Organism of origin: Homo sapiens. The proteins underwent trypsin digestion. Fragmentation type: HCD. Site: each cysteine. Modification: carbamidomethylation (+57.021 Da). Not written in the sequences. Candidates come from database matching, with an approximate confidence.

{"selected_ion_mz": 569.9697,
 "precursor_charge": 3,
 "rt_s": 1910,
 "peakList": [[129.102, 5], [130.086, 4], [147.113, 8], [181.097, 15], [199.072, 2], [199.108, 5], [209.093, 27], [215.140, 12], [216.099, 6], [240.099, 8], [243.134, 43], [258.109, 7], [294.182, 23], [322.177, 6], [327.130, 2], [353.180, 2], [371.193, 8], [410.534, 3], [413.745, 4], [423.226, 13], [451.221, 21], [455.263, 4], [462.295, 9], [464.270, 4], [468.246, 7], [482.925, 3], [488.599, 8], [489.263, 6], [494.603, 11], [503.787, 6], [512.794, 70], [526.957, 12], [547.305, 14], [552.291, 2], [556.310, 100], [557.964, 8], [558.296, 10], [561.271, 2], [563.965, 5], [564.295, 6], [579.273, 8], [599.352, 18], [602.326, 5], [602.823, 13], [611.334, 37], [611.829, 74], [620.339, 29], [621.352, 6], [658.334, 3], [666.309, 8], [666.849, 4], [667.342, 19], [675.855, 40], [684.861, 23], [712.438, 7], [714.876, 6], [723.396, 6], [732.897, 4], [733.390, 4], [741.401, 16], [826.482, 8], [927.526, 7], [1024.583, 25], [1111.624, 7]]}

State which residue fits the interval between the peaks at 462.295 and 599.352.
Spacing 137.057 -> histidine (H), residue mass 137.059.

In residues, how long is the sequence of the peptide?
Its length is 15 residues.

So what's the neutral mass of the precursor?
With 1.00728 as the proton mass, (m/z − 1.00728) × 3 = 1706.887 Da.

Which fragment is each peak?
147.113 is y1 +K | 462.295 is y4 +TTL | 599.352 is y5 +H | 712.438 is y6 +I | 826.482 is y7 +N | 413.745 is y7(2+) | 927.526 is y8 +T | 464.270 is y8(2+) | 1024.583 is y9 +P | 512.794 is y9(2+) | 1111.624 is y10 +S | 556.310 is y10(2+) | 620.339 is y11(2+) +Q | 684.861 is y12(2+) +E | 741.401 is y13(2+) +L | 494.603 is y13(3+) | 526.957 is y14(3+) +P | 129.102 is y1-H2O | 130.086 is y1-NH3 | 455.263 is y8-H2O(2+) | 503.787 is y9-H2O(2+) | 547.305 is y10-H2O(2+) | 611.334 is y11-H2O(2+) | 611.829 is y11-NH3(2+) | 675.855 is y12-H2O(2+) | 732.897 is y13-NH3(2+) | 209.093 is b2-H2O | 322.177 is b3-H2O | 451.221 is b4-H2O | 579.273 is b5-H2O | 666.309 is b6-H2O | 199.108 is a2 | 563.965 is precursor-H2O(3+) | 564.295 is precursor-NH3(3+) | 215.140 is int TL | 216.099 is int QS | 240.099 is int EQ-H2O | 243.134 is int LE | 258.109 is int EQ | 353.180 is int LEQ-H2O | 371.193 is int LEQ | 468.246 is int PLEQ

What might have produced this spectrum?
1. EPLEQSPTNIHTTLK, probability 99%